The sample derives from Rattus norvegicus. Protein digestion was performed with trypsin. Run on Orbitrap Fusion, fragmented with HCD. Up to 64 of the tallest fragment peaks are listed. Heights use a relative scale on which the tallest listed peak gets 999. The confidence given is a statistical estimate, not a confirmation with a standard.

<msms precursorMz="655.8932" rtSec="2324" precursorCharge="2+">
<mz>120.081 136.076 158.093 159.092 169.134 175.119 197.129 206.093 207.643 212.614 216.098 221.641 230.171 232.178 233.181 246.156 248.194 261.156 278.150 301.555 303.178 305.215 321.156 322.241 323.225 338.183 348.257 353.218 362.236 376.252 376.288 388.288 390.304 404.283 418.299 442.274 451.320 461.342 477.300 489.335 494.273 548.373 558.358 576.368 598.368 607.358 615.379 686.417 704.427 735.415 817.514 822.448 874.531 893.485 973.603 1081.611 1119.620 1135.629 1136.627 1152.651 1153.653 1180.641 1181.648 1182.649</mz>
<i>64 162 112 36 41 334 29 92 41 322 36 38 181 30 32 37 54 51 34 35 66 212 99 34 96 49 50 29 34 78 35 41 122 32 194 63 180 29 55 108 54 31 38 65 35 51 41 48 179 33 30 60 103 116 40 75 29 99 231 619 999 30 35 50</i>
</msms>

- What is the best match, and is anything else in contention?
  (tmtpro)-LASQLGVYR 99%

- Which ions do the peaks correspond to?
  175.119,y1
338.183,y2
494.273,y4
607.358,y5
735.415,y6
822.448,y7
893.485,y8
418.299,b1
489.335,b2
576.368,b3
704.427,b4
817.514,b5
874.531,b6
973.603,b7
158.093,y1-NH3
321.156,y2-NH3
558.358,b3-H2O
686.417,b4-H2O
390.304,a1
461.342,a2
548.373,a3
136.076,Imm-Y
305.215,whole tag

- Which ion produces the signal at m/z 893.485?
  The ion at m/z 893.485 is y8, corresponding to the last 8 residues (ASQLGVYR), charge 1+.

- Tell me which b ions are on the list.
  b1, b2, b3, b4, b5, b6 and b7.